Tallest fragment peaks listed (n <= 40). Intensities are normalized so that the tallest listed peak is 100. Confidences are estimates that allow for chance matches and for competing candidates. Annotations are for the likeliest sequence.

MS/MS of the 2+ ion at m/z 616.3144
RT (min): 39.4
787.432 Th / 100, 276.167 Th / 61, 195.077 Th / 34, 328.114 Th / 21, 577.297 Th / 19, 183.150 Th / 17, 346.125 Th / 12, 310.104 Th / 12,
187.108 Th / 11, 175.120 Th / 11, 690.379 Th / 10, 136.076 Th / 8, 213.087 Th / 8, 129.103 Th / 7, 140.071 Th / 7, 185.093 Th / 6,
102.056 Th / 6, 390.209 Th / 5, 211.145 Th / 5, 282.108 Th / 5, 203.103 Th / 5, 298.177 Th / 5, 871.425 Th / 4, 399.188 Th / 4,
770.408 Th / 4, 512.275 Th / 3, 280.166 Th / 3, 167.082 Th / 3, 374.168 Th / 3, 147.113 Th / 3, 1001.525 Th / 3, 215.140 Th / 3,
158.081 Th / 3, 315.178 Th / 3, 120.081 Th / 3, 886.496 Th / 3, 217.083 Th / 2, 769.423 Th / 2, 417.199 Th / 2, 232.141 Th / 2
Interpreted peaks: y1 (175.120), y2 (276.167), y5 (577.297), y6 (690.379), y7 (787.432), y8 (886.496), y9 (1001.525), b3 (346.125), y3-17 (374.168), y7-18 (769.423), y7-17 (770.408), b2-18 (213.087), b3-18 (328.114), a1 (102.056), a2 (203.103), internal PI-28 (183.150), internal SV (187.108), internal PI (211.145), internal TD (217.083), internal PIS-18 (280.166), internal PIS (298.177), internal PISVD (512.275)
Rank 1: ETDVPISVDTR (confidence 99%)
Elemental formula: C51H86N14O21; Calculated monoisotopic mass: 1230.6092 Da; Intensity explained: 73%; Bonds covered: 7 of 10; Observed mass: 1230.614 Da; Stretches of unproven order: E1-T2, S7-D9

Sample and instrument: Experimental condition: material: cell pellet. The proteins were cleaved with trypsin. Source instrument: Q Exactive.